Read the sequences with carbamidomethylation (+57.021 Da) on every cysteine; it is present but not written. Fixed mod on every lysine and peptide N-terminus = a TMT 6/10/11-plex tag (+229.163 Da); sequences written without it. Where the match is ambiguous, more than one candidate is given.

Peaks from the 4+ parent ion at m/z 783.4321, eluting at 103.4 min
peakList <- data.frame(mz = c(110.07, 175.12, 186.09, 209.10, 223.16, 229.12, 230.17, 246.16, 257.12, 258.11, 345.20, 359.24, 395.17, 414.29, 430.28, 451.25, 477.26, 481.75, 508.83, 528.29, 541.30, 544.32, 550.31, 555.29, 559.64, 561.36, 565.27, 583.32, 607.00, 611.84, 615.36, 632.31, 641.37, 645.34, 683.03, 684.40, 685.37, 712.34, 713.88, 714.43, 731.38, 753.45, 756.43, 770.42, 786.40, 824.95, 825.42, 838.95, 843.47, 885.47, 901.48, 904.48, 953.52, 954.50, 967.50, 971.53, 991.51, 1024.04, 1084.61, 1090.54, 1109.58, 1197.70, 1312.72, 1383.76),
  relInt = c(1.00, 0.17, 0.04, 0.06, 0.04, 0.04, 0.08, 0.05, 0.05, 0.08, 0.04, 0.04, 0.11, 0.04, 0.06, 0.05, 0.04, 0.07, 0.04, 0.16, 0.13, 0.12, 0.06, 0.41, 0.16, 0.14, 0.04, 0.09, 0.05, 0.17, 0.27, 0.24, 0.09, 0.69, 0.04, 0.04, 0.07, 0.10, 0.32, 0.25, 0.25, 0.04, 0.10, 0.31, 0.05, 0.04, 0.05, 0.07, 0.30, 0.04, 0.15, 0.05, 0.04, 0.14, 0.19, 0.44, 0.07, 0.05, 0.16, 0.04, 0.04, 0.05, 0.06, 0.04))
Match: DTGEVLGAHIFGLHAADLIQEVANAIAR 98%
Formula: C136[13C]4H225N38[15N]O42
Precursor error: +7.0 ppm
Matched intensity: 83%
Ions assigned: {"y(1)": 175.12, "y(2)": 246.16, "y(3)": 359.24, "y(4)": 430.28, "y(5)": 544.32, "y(6)": 615.36, "y(7)": 714.43, "y(8)": 843.47, "y(9)": 971.53, "y(10)": 1084.61, "y(11)": 1197.70, "y(12)": 1312.72, "y(13)": 1383.76, "b(1)": 345.20, "b(4)": 632.31, "b(5)": 731.38, "b(7)": 901.48, "b(9)": 1109.58, "b(9)^2": 555.29, "b(10)^2": 611.84, "b(11)^2": 685.37, "b(12)^2": 713.88, "b(13)^2": 770.42, "b(14)^2": 838.95, "b(14)^3": 559.64, "b(15)^3": 583.32, "b(16)^3": 607.00, "b(17)^2": 967.50, "b(17)^3": 645.34, "b(18)^2": 1024.04, "b(18)^3": 683.03, "y(9)-H2O": 953.52, "y(9)-H2O^2": 477.26, "b(8)-H2O": 954.50, "internal-AN": 186.09, "internal-AH": 209.10, "internal-EV": 229.12, "internal-ANA": 257.12, "internal-QE": 258.11, "internal-HAAD": 395.17, "H immonium": 110.07, "intact tag": 230.17}

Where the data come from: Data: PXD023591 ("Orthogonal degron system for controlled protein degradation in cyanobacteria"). The sample analysed here came from Synechococcus elongatus PCC 7942 = FACHB-805. Acetone precipitation, TFE-assisted reduction/alkylation, trypsin/LysC digestion, C18 StageTip cleanup, TMT labelling and pooling; nanoLC C18 125-min gradient on Q Exactive HF-X, top-15 HCD DDA. Experimental condition: strain: PCC 7942; method: TMT labelling, nanoLC-MS/MS Q Exactive HF-X, HCD DDA; mixed conditions: uninduced, 2 h induced, 4 h induced degron system (3 replicates each). Protein digestion was performed with trypsin.